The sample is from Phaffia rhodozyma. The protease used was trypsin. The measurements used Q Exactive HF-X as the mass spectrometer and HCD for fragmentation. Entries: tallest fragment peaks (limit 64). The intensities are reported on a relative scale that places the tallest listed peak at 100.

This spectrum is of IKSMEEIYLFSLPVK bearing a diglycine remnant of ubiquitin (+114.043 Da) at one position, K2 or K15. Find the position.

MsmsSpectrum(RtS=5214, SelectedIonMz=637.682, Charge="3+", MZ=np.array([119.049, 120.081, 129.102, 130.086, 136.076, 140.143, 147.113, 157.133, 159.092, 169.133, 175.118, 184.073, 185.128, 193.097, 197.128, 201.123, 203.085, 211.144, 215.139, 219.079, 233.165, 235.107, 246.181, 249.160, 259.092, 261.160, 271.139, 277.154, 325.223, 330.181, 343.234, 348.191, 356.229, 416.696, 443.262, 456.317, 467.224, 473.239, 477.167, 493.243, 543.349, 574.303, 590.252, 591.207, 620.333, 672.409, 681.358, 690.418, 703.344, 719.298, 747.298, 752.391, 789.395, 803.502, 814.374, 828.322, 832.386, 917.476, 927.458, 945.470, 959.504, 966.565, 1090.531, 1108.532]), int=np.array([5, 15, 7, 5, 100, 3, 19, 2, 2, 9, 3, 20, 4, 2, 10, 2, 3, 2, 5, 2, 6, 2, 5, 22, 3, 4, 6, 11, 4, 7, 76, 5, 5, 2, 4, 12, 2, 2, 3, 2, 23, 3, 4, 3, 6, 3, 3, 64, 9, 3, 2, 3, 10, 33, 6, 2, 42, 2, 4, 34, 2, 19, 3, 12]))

IK(+114.04)SMEEIYLFSLPVK, with K2 as the site. K2, not K15, is consistent with y3 at 343.234, y6 at 690.418 and b6 at 832.386.

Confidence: 0.99
Assignments: 120.08: imm F | 129.10: y1-H2O | 130.09: y1-NH3 | 136.08: imm Y | 147.11: y1 | 169.13: int(PV-CO) | 197.13: int(PV) | 201.12: int(SL) | 211.14: int(LP) | 219.08: int(SM) | 233.17: int(LF-CO) | 235.11: int(FS) | 246.18: y2 | 249.16: int(IY-CO) | 259.09: int(EE) | 261.16: int(LF) | 277.15: int(IY) | 325.22: y3-H2O | 330.18: int(LFS-H2O) | 343.23: y3 | 348.19: int(LFS) | 356.23: b2 | 416.70: b6++ | 443.26: b3 | 456.32: y4 | 473.24: b7++ | 477.17: int(SMEE) | 543.35: y5 | 574.30: b4 | 672.41: y6-H2O | 690.42: y6 | 703.34: b5 | 803.50: y7 | 814.37: b6-H2O | 832.39: b6 | 917.48: a7 | 927.46: b7-H2O | 945.47: b7 | 966.57: y8 | 1090.53: b8-H2O | 1108.53: b8